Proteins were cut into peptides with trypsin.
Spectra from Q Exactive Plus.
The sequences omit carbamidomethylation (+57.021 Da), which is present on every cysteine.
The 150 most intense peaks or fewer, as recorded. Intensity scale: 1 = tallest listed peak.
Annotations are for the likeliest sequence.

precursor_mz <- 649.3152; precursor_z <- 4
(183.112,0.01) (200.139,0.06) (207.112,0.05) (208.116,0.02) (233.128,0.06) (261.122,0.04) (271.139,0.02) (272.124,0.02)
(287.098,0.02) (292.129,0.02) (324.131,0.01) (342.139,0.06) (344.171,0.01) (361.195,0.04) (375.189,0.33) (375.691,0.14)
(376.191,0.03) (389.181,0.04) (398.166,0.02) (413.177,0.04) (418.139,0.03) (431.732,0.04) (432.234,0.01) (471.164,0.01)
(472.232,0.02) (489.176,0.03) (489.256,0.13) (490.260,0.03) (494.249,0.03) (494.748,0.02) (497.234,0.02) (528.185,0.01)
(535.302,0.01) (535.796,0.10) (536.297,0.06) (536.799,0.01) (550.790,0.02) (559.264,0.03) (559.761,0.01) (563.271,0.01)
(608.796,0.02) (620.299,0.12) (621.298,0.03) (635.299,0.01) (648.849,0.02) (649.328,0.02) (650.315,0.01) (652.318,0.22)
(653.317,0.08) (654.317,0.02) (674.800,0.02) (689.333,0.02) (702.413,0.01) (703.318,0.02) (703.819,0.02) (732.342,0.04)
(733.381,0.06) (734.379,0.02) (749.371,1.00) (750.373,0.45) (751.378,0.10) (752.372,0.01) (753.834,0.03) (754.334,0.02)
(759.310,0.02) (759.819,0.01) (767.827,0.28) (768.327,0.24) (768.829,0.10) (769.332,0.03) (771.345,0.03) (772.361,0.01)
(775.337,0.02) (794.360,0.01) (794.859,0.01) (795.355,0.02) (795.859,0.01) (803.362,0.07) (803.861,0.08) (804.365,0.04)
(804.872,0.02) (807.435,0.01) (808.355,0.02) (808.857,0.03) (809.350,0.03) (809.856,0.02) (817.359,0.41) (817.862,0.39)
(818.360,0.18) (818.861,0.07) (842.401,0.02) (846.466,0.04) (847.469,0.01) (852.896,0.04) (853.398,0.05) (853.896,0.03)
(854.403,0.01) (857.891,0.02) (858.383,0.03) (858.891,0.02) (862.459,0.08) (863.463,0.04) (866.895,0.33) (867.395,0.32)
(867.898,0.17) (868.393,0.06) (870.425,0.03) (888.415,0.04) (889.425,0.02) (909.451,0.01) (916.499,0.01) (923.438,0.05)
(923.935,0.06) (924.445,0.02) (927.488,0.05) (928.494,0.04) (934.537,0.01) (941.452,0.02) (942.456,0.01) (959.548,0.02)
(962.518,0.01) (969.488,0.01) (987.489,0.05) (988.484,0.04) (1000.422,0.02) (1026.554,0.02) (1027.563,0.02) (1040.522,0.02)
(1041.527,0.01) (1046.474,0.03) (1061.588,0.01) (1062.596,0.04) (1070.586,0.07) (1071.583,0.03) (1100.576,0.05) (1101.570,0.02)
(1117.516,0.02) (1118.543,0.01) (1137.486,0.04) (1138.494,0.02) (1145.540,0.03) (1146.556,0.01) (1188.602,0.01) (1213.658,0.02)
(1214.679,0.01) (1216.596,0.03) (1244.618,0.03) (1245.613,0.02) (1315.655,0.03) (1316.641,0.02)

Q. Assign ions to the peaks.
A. 361.195 y2+ +WR, 489.256 y3+ +Q, 652.318 y4+ +Y, 749.371 y5+ +P, 375.189 y5++, 862.459 y6+ +L, 431.732 y6++, 287.098 b4+, 418.139 b5+ +M, 489.176 b6+ +A, 1000.422 b11+, 1137.486 b12+ +H, 674.800 b14++ +PN, 767.827 b16++ +GE, 817.359 b17++ +V, 866.895 b18++ +V, 923.438 b19++ +L, 1117.516 b22++ +PYQ, 344.171 y2-NH3+, 472.232 y3-NH3+, 635.299 y4-NH3+, 732.342 y5-NH3+, 471.164 b6-H2O+, 528.185 b7-H2O+, 759.310 b16-NH3++, 808.355 b17-H2O++, 857.891 b18-H2O++, 858.383 b18-NH3++, 233.128 int(PY-CO), 261.122 int(PY), 292.129 int(YQ), 389.181 int(PYQ), 398.166 int(PNGE), 497.234 int(PNGEV), 375.691 y5++ isotope, 376.191 y5++ 2nd isotope, 432.234 y6++ isotope, 490.260 y3+ isotope, 653.317 y4+ isotope, 654.317 y4+ 2nd isotope, 750.373 y5+ isotope, 751.378 y5+ 2nd isotope, 768.327 b16++ isotope, 768.829 b16++ 2nd isotope, 769.332 b16++ 3rd isotope, 808.857 b17-H2O++ isotope, 817.862 b17++ isotope, 818.360 b17++ 2nd isotope, 818.861 b17++ 3rd isotope, 858.891 b18-NH3++ isotope, 863.463 y6+ isotope, 867.395 b18++ isotope, 867.898 b18++ 2nd isotope, 868.393 b18++ 3rd isotope, 923.935 b19++ isotope, 1138.494 b12+ isotope

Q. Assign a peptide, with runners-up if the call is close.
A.
* GGDGMAGFAVHHPNGEVVLPYQWR: firm, 99%

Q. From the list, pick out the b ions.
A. b4, b5, b6, b11, b12, b14, b16, b17, b18, b19 and b22.

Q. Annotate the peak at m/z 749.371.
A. The peak at m/z 749.371 is assigned to y5+, which represents the last 5 residues (PYQWR), charge 1+.